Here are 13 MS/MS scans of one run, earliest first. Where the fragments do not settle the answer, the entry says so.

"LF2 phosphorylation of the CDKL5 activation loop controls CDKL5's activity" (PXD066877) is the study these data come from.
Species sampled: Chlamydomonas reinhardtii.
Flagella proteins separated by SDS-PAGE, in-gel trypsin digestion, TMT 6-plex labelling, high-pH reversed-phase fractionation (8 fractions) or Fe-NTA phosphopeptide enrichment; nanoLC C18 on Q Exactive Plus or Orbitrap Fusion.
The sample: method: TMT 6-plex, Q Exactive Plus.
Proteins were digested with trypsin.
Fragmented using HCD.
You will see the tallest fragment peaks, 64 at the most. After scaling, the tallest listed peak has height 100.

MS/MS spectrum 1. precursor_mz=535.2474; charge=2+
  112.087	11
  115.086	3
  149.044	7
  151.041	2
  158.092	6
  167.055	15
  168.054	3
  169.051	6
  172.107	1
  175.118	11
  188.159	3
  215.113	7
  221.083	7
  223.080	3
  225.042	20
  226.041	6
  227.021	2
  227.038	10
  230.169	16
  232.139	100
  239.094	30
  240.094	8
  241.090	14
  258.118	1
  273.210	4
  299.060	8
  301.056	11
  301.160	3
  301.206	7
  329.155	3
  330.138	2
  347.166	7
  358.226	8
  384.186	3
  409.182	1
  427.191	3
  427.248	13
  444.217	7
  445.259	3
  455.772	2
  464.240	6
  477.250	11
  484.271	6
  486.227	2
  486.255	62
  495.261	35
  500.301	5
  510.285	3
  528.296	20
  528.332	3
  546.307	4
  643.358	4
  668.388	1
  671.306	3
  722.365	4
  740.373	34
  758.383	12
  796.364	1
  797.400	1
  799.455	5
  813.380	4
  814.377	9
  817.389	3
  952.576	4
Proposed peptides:
#1 [TMT6plex]-AGST[Phospho]PDGR 70%
#2 [TMT6plex]-AGS[Phospho]TPDGR 30%
The fragments leave the site open.
Source protein: Uncharacterized protein (CHLRE_11g467582v5, A0A2K3D7C7); Protein's organism: Chlamydomonas reinhardtii; Observed mass: 1068.480 Da
Assigned peaks for the first candidate: 175.118 is y1 +R | 232.139 is y2 +G | 347.166 is y3 +D | 444.217 is y4 +P | 301.206 is b1 +[TMT6plex]-A | 358.226 is b2 +G | 445.259 is b3 +S | 158.092 is y1-NH3 | 215.113 is y2-NH3 | 329.155 is y3-H2O | 330.138 is y3-NH3 | 427.191 is y4-NH3 | 671.306 is y7-H3PO4 | 427.248 is b3-H2O | 528.296 is b4-H3PO4 | 740.373 is b6-H3PO4 | 797.400 is b7-H3PO4 | 273.210 is a1 | 486.255 is parent-H3PO4++ | 112.087 is R-NH3 immonium | 230.169 is whole tag

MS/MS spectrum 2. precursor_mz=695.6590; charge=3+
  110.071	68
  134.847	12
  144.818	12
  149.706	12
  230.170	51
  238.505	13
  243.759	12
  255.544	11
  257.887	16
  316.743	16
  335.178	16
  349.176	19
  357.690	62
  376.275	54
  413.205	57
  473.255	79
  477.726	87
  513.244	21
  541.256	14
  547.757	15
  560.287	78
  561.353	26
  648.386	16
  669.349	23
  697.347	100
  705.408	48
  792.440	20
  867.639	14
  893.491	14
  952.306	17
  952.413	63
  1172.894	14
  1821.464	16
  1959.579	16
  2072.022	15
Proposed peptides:
#1 [TMT6plex]-QDSHQEAS[Phospho]TSGSGQK[TMT6plex] 98%
Modified residues: a TMT 6/10/11-plex tag on the N-terminus, phosphorylation on S8 and a TMT 6/10/11-plex tag on K15; Share of listed intensity explained: 69%; Source protein: Uncharacterized protein (CHLRE_03g185150v5, A8IRJ4); Protein's organism: Chlamydomonas reinhardtii; Observed mass: 2083.955 Da
Assigned peaks: 376.275 is y1 +K[TMT6plex] | 561.353 is y3 +GQ | 648.386 is y4 +S | 705.408 is y5 +G | 792.440 is y6 +S | 893.491 is y7 +T | 473.255 is b2 +[TMT6plex]-QD | 560.287 is b3 +S | 697.347 is b4 +H | 349.176 is b4++ | 413.205 is b5++ +Q | 477.726 is b6++ +E | 513.244 is b7++ +A | 547.757 is b8-H3PO4++ | 669.349 is a4 | 110.071 is H immonium | 230.170 is whole tag

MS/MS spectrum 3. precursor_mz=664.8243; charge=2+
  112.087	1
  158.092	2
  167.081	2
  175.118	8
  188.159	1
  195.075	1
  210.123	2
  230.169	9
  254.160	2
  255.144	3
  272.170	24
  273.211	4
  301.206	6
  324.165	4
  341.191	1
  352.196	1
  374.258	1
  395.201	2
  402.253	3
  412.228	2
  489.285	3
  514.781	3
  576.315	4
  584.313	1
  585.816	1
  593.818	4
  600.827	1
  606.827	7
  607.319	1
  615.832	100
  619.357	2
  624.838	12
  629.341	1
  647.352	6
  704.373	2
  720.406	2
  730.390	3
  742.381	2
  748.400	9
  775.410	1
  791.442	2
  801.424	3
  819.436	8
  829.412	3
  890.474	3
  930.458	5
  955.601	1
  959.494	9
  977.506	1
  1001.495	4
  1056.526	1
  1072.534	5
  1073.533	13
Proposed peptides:
#1 [TMT6plex]-ATSSATAAS[Phospho]PR 99%
Modified residues: a TMT 6/10/11-plex tag on the N-terminus and phosphorylation on S9; Share of listed intensity explained: 76%; Source protein: Uncharacterized protein (CHLRE_01g022750v5, A0A2K3E663); Protein's organism: Chlamydomonas reinhardtii; Observed mass: 1327.634 Da
Assigned peaks: 175.118 is y1 +R | 272.170 is y2 +P | 301.206 is b1 +[TMT6plex]-A | 402.253 is b2 +T | 489.285 is b3 +S | 576.315 is b4 +S | 647.352 is b5 +A | 748.400 is b6 +T | 819.436 is b7 +A | 890.474 is b8 +A | 158.092 is y1-NH3 | 254.160 is y2-H2O | 255.144 is y2-NH3 | 341.191 is y3-H3PO4 | 412.228 is y4-H3PO4 | 584.313 is y6-H3PO4 | 742.381 is y8-H3PO4 | 829.412 is y9-H3PO4 | 930.458 is y10-H3PO4 | 629.341 is b5-H2O | 730.390 is b6-H2O | 801.424 is b7-H2O | 959.494 is b9-H3PO4 | 273.211 is a1 | 374.258 is a2 | 619.357 is a5 | 720.406 is a6 | 791.442 is a7 | 615.832 is parent-H3PO4++ | 112.087 is R-NH3 immonium | 230.169 is whole tag

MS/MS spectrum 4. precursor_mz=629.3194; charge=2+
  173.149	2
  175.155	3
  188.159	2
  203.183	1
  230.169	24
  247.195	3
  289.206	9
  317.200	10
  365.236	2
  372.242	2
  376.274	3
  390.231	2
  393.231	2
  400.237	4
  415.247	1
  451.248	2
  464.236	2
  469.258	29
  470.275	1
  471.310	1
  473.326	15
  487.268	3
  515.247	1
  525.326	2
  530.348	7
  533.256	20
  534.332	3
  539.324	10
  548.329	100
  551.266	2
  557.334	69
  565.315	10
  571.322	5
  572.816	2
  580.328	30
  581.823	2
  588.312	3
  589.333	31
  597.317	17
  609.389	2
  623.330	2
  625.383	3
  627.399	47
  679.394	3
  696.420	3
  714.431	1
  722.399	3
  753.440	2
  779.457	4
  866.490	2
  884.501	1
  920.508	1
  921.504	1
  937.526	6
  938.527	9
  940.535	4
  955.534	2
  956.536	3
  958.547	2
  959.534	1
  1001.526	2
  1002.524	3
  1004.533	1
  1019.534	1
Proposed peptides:
#1 [TMT6plex]-SM[Oxidation]S[Phospho]PGPK[TMT6plex] 99%
Modified residues: a TMT 6/10/11-plex tag on the N-terminus, oxidation on M2, phosphorylation on S3 and a TMT 6/10/11-plex tag on K7; Share of listed intensity explained: 35%; Source protein: Uncharacterized protein (CHLRE_15g639100v5, A0A2K3CWR1); Protein's organism: Chlamydomonas reinhardtii; Observed mass: 1256.624 Da
Assigned peaks: 376.274 is y1 +K[TMT6plex] | 473.326 is y2 +P | 530.348 is y3 +G | 627.399 is y4 +P | 317.200 is b1 +[TMT6plex]-S | 464.236 is b2 +M[Oxidation] | 609.389 is y4-H2O | 696.420 is y5-H3PO4 | 400.237 is b2-CH4SO | 533.256 is b3-H3PO4 | 289.206 is a1 | 580.328 is parent-H3PO4++ | 597.317 is parent-CH4SO++ | 230.169 is whole tag

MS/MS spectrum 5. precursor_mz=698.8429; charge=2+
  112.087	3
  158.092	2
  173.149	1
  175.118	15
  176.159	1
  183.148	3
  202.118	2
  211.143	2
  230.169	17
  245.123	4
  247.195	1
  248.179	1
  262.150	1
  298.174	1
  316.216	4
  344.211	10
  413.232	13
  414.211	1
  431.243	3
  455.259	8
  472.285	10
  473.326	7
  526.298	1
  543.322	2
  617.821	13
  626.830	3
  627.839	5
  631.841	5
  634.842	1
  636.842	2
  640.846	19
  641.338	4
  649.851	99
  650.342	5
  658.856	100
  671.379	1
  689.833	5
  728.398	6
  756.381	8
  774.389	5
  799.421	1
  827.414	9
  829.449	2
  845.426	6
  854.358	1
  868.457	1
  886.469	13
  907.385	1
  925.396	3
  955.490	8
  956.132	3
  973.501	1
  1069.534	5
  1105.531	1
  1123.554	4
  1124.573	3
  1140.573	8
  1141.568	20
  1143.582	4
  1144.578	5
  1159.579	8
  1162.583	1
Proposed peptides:
#1 [TMT6plex]-NS[Phospho]GTGQAPLSR 98%
Modified residues: a TMT 6/10/11-plex tag on the N-terminus and phosphorylation on S2; Share of listed intensity explained: 50%; Source protein: Aurora kinase (CHLRE_12g529550v5, Q9LLJ1); Protein's organism: Chlamydomonas reinhardtii; Observed mass: 1395.671 Da
Assigned peaks: 175.118 is y1 +R | 262.150 is y2 +S | 472.285 is y4 +PL | 543.322 is y5 +A | 671.379 is y6 +Q | 728.398 is y7 +G | 829.449 is y8 +T | 886.469 is y9 +G | 344.211 is b1 +[TMT6plex]-N | 854.358 is b6 | 925.396 is b7 +A | 158.092 is y1-NH3 | 245.123 is y2-NH3 | 455.259 is y4-NH3 | 526.298 is y5-NH3 | 868.457 is y9-H2O | 955.490 is y10-H3PO4 | 413.232 is b2-H3PO4 | 756.381 is b6-H3PO4 | 827.414 is b7-H3PO4 | 907.385 is b7-H2O | 316.216 is a1 | 649.851 is parent-H3PO4++ | 689.833 is parent-H2O++ | 183.148 is PL-CO internal | 211.143 is PL internal | 298.174 is PLS internal | 112.087 is R-NH3 immonium | 230.169 is whole tag

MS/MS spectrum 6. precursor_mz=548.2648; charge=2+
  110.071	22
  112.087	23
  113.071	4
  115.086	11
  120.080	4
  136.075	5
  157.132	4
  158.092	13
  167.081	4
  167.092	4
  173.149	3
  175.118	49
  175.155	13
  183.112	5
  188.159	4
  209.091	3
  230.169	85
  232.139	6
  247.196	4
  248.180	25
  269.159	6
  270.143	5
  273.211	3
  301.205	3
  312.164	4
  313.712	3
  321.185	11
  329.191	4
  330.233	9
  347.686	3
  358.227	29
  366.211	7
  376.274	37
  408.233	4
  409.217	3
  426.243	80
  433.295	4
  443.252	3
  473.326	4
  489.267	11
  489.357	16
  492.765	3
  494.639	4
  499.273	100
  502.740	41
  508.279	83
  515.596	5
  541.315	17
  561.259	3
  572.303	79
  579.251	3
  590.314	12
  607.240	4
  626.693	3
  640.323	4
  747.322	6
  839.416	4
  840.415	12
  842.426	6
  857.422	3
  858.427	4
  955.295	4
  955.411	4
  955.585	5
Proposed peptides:
#1 [TMT6plex]-QMT[Phospho]PPGR 99%
Modified residues: a TMT 6/10/11-plex tag on the N-terminus and phosphorylation on T3; Share of listed intensity explained: 53%; Source protein: Uncharacterized protein (CHLRE_02g084150v5, A0A2K3E0P6); Protein's organism: Chlamydomonas reinhardtii; Observed mass: 1094.515 Da
Assigned peaks: 175.118 is y1 +R | 232.139 is y2 +G | 329.191 is y3 +P | 426.243 is y4 +P | 358.227 is b1 +[TMT6plex]-Q | 489.267 is b2 +M | 158.092 is y1-NH3 | 312.164 is y3-NH3 | 408.233 is y4-H2O | 409.217 is y4-NH3 | 640.323 is y6-H3PO4 | 572.303 is b3-H3PO4 | 330.233 is a1 | 499.273 is parent-H3PO4++ | 112.087 is R-NH3 immonium | 230.169 is whole tag

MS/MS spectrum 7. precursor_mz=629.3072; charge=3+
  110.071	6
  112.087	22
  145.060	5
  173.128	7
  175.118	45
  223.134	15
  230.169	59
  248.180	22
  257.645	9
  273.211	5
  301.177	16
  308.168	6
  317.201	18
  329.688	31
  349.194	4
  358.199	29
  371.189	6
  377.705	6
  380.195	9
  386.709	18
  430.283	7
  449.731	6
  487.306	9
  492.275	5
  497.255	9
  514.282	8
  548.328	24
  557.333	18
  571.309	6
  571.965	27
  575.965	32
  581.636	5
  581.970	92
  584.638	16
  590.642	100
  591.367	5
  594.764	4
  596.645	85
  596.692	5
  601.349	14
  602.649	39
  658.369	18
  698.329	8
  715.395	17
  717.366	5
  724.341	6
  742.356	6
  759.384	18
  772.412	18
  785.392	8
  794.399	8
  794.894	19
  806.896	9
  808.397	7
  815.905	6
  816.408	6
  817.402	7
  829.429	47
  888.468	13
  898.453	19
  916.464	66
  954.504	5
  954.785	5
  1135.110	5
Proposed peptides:
#1 [TMT6plex]-SLGGGGGGGSLGSTS[Phospho]GGRR 95%
Modified residues: a TMT 6/10/11-plex tag on the N-terminus and phosphorylation on S15; Share of listed intensity explained: 44%; Source protein: Uncharacterized protein (CHLRE_15g640000v5, A0A2K3CWN0); Protein's organism: Chlamydomonas reinhardtii; Observed mass: 1884.900 Da
Assigned peaks: 175.118 is y1 +R | 223.134 is y4++ +GGR | 317.201 is b1 +[TMT6plex]-S | 430.283 is b2 +L | 487.306 is b3 +G | 601.349 is b5 +GG | 658.369 is b6 +G | 715.395 is b7 +G | 772.412 is b8 +G | 829.429 is b9 +G | 916.464 is b10 +S | 514.282 is y5-H3PO4 | 257.645 is y5-H3PO4++ | 308.168 is y6-H3PO4++ | 759.384 is y8-H3PO4 | 380.195 is y8-H3PO4++ | 898.453 is b10-H2O | 888.468 is a10 | 596.645 is parent-H3PO4+++ | 112.087 is R-NH3 immonium | 230.169 is whole tag

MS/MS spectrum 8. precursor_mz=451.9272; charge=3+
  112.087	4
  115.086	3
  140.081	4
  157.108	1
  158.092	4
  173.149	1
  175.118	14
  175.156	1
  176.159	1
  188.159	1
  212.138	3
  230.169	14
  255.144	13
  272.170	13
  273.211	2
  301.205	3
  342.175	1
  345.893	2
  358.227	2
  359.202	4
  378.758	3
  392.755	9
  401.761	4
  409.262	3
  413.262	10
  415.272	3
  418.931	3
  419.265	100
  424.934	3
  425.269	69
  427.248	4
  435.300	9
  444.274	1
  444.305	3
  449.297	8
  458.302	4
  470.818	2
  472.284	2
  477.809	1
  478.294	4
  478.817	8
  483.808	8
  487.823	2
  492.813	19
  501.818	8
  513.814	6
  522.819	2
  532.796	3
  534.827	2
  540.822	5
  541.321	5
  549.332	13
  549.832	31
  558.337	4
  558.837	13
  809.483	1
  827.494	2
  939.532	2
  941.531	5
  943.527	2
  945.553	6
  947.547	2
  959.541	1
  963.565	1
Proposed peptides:
#1 [TMT6plex]-AGS[Phospho]K[TMT6plex]LSPR 99%
Modified residues: a TMT 6/10/11-plex tag on the N-terminus, phosphorylation on S3 and a TMT 6/10/11-plex tag on K4; Share of listed intensity explained: 46%; Source protein: Calcium-transporting ATPase (CHLRE_12g505350v5, A0A2K3D2Z5); Protein's organism: Chlamydomonas reinhardtii; Observed mass: 1352.760 Da
Assigned peaks: 175.118 is y1 +R | 272.170 is y2 +P | 359.202 is y3 +S | 472.284 is y4 +L | 415.272 is y5++ +K[TMT6plex] | 301.205 is b1 +[TMT6plex]-A | 358.227 is b2 +G | 157.108 is y1-H2O | 158.092 is y1-NH3 | 255.144 is y2-NH3 | 342.175 is y3-NH3 | 478.294 is y7-H3PO4++ | 427.248 is b3-H3PO4 | 392.755 is b4-H3PO4++ | 449.297 is b5-H3PO4++ | 492.813 is b6-H3PO4++ | 532.796 is b6-H2O++ | 273.211 is a1 | 419.265 is parent-H3PO4+++ | 112.087 is R-NH3 immonium | 230.169 is whole tag

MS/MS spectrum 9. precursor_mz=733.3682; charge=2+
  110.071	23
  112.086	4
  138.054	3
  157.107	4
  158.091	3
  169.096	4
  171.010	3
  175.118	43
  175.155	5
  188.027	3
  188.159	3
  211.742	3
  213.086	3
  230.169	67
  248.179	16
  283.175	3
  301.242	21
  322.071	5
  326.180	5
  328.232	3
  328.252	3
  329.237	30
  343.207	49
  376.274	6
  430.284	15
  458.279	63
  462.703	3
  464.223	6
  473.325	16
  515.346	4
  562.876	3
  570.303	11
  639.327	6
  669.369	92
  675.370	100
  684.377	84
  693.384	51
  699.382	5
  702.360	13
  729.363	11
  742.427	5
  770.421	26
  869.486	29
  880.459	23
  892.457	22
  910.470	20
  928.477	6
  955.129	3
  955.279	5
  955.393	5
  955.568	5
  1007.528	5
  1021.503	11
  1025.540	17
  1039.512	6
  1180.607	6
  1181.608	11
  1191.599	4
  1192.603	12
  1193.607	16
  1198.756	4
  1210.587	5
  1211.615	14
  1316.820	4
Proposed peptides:
#1 [TMT6plex]-VEPGSAVSS[Phospho]PAR 95%
#2 [TMT6plex]-VEPGSAVS[Phospho]SPAR 5%
The fragments leave the site open.
Modified residues: a TMT 6/10/11-plex tag on the N-terminus and phosphorylation on S9; Share of listed intensity explained: 56%; Source protein: Dynein heavy chain (CHLRE_01g021950v5, A0A2K3E6A9); Protein's organism: Chlamydomonas reinhardtii; Observed mass: 1464.722 Da
Assigned peaks for the first candidate: 175.118 is y1 +R | 343.207 is y3 +PA | 329.237 is b1 +[TMT6plex]-V | 458.279 is b2 +E | 699.382 is b5 +PGS | 770.421 is b6 +A | 869.486 is b7 +V | 157.107 is y1-H2O | 158.091 is y1-NH3 | 326.180 is y3-NH3 | 669.369 is y7-H3PO4 | 910.470 is y10-H3PO4 | 1039.512 is y11-H3PO4 | 1025.540 is b9-H3PO4 | 301.242 is a1 | 430.284 is a2 | 742.427 is a6 | 684.377 is parent-H3PO4++ | 169.096 is PA internal | 112.086 is R-NH3 immonium | 230.169 is whole tag

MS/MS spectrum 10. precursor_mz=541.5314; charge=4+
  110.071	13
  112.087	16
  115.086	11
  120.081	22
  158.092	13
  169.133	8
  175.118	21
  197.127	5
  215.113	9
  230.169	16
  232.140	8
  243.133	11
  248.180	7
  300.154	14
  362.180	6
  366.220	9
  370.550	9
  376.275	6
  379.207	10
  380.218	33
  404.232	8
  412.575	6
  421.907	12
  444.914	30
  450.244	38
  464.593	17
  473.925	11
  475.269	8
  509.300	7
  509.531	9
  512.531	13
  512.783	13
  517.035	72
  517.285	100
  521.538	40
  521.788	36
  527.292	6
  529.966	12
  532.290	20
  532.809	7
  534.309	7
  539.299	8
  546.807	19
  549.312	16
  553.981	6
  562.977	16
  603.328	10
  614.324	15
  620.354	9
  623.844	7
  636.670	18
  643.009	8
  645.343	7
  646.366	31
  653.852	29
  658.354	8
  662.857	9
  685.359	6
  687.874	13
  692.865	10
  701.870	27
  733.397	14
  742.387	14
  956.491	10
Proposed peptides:
#1 [TMT6plex]-SSAGARPPRPGS[Phospho]SPVAFGR 75%
#2 [TMT6plex]-SSAGARPPRPGSS[Phospho]PVAFGR 20%
The fragments leave the site open.
Source protein: Uncharacterized protein (CHLRE_02g091900v5, A0A2K3E1D8); Protein's organism: Chlamydomonas reinhardtii; Observed mass: 2162.096 Da
Assigned peaks for the first candidate: 175.118 is y1 +R | 232.140 is y2 +G | 379.207 is y3 +F | 450.244 is y4 +A | 549.312 is y5 +V | 646.366 is y6 +P | 733.397 is y7 +S | 404.232 is b2 +[TMT6plex]-SS | 475.269 is b3 +A | 532.290 is b4 +G | 603.328 is b5 +A | 380.218 is b6++ +R | 370.550 is b9+++ +PPR | 421.907 is b11+++ +PG | 158.092 is y1-NH3 | 215.113 is y2-NH3 | 362.180 is y3-NH3 | 956.491 is y10-H3PO4 | 653.852 is y13-H3PO4++ | 546.807 is b9-NH3++ | 623.844 is b11-NH3++ | 517.035 is parent-H3PO4++++ | 169.133 is PV-CO internal | 197.127 is PV internal | 112.087 is R-NH3 immonium | 120.081 is F immonium | 230.169 is whole tag | 517.285 is parent-H3PO4++++ M+1

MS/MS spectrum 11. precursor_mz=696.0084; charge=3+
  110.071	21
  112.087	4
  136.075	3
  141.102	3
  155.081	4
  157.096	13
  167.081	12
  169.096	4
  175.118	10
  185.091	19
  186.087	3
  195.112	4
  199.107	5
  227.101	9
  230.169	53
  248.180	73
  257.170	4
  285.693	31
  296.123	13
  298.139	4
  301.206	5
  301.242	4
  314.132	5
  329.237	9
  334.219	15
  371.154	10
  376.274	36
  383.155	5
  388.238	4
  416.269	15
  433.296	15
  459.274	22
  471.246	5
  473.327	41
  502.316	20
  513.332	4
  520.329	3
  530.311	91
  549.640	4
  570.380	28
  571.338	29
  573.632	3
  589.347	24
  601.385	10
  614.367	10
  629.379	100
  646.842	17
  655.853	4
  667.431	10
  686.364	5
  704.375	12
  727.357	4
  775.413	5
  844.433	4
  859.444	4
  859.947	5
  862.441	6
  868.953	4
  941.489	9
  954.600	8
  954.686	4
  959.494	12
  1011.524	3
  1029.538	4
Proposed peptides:
#1 [TMT6plex]-ASAAVPSESPSADS[Phospho]SGK[TMT6plex] 70%
#2 [TMT6plex]-ASAAVPSESPSADSS[Phospho]GK[TMT6plex] 30%
The fragments leave the site open.
Source protein: Putative sphingomylinase (SM, Q0ZAI8); Protein's organism: Chlamydomonas reinhardtii; Observed mass: 2085.003 Da
Assigned peaks for the first candidate: 376.274 is y1 +K[TMT6plex] | 433.296 is y2 +G | 520.329 is y3 +S | 301.206 is b1 +[TMT6plex]-A | 388.238 is b2 +S | 459.274 is b3 +A | 530.311 is b4 +A | 629.379 is b5 +V | 1029.538 is b9 | 416.269 is y2-NH3 | 502.316 is y3-H2O | 589.347 is y4-H3PO4 | 704.375 is y5-H3PO4 | 775.413 is y6-H3PO4 | 862.441 is y7-H3PO4 | 959.494 is y8-H3PO4 | 1011.524 is b9-H2O | 601.385 is a5 | 157.096 is PS-CO internal | 167.081 is PS-H2O internal | 185.091 is PS internal | 296.123 is PSE-H2O internal | 314.132 is PSE internal | 371.154 is PSAD internal | 230.169 is whole tag

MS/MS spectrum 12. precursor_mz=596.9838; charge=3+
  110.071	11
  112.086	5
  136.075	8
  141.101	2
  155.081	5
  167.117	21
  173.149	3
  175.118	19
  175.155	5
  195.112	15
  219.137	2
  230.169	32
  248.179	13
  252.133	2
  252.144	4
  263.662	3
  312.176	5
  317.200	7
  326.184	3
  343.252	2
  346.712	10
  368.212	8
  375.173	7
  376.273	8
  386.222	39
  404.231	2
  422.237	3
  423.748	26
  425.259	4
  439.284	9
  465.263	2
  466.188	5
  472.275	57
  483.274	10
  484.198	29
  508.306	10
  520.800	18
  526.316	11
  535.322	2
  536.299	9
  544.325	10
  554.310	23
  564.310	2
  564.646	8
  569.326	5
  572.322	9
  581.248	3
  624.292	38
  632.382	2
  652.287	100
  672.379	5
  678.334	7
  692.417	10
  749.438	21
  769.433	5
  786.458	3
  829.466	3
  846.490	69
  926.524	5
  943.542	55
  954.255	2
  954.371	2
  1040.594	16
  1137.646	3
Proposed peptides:
#1 [TMT6plex]-SS[Phospho]PAPPPPGPGLLHR 98%
Modified residues: a TMT 6/10/11-plex tag on the N-terminus and phosphorylation on S2; Share of listed intensity explained: 80%; Source protein: Uncharacterized protein (CHLRE_16g669750v5, A0A2K3CUA6); Protein's organism: Chlamydomonas reinhardtii; Observed mass: 1787.930 Da
Assigned peaks: 175.118 is y1 +R | 312.176 is y2 +H | 425.259 is y3 +L | 692.417 is y6 +PGL | 346.712 is y6++ | 749.438 is y7 +G | 846.490 is y8 +P | 423.748 is y8++ | 943.542 is y9 +P | 472.275 is y9++ | 1040.594 is y10 +P | 520.800 is y10++ | 1137.646 is y11 +P | 569.326 is y11++ | 317.200 is b1 +[TMT6plex]-S | 484.198 is b2 +S[Phospho] | 581.248 is b3 +P | 652.287 is b4 +A | 829.466 is y8-NH3 | 926.524 is y9-NH3 | 386.222 is b2-H3PO4 | 466.188 is b2-H2O | 483.274 is b3-H3PO4 | 554.310 is b4-H3PO4 | 624.292 is a4 | 155.081 is PG internal | 167.117 is PP-CO internal | 195.112 is PP internal | 252.133 is PPG internal | 422.237 is PGPGL internal | 535.322 is PGPGLL internal | 110.071 is H immonium | 112.086 is R-NH3 immonium | 230.169 is whole tag

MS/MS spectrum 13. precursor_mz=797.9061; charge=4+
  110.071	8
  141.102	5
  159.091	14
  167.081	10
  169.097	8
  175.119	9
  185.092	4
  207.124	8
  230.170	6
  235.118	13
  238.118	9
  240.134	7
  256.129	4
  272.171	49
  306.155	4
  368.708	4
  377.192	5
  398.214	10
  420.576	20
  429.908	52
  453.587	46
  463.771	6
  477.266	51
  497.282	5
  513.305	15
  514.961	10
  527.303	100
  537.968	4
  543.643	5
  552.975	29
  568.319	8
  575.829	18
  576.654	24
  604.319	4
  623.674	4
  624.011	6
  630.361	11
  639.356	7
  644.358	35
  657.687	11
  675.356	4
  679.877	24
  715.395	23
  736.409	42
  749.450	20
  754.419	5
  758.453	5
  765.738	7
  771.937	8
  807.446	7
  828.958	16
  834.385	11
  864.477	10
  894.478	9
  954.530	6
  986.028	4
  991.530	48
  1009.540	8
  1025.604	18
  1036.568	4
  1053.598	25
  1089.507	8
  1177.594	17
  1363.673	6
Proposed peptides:
#1 [TMT6plex]-NRPGTAGAVPHAALNAWGEPSAPAAVGS[Phospho]PR 99%
Modified residues: a TMT 6/10/11-plex tag on the N-terminus and phosphorylation on S28; Share of listed intensity explained: 88%; Source protein: Uncharacterized protein (CHLRE_09g389150v5, A0A2K3DDM6); Protein's organism: Chlamydomonas reinhardtii; Observed mass: 3187.595 Da
Assigned peaks: 175.119 is y1 +R | 272.171 is y2 +P | 834.385 is y8 | 1089.507 is y11 +PSA | 954.530 is b8 | 1053.598 is b9 +V | 527.303 is b9++ | 575.829 is b10++ +P | 644.358 is b11++ +H | 429.908 is b11+++ | 679.877 is b12++ +A | 453.587 is b12+++ | 715.395 is b13++ +A | 477.266 is b13+++ | 771.937 is b14++ +L | 514.961 is b14+++ | 828.958 is b15++ +N | 552.975 is b15+++ | 864.477 is b16++ +A | 576.654 is b16+++ | 986.028 is b18++ +WG | 657.687 is b18+++ | 398.214 is y4-H3PO4 | 497.282 is y5-H3PO4 | 568.319 is y6-H3PO4 | 639.356 is y7-H3PO4 | 736.409 is y8-H3PO4 | 368.708 is y8-H3PO4++ | 807.446 is y9-H3PO4 | 894.478 is y10-H3PO4 | 991.530 is y11-H3PO4 | 1177.594 is y13-H3PO4 | 1363.673 is y14-H3PO4 | 1036.568 is b9-NH3 | 1025.604 is a9 | 141.102 is AP-CO internal | 167.081 is PS-H2O internal | 169.097 is AP internal | 185.092 is PS internal | 207.124 is PH-CO internal | 235.118 is PH internal | 238.118 is PGT-H2O internal | 240.134 is APA internal | 256.129 is PGT internal | 306.155 is PHA internal | 377.192 is PHAA internal | 604.319 is PHAALN internal | 110.071 is H immonium | 159.091 is W immonium | 230.170 is whole tag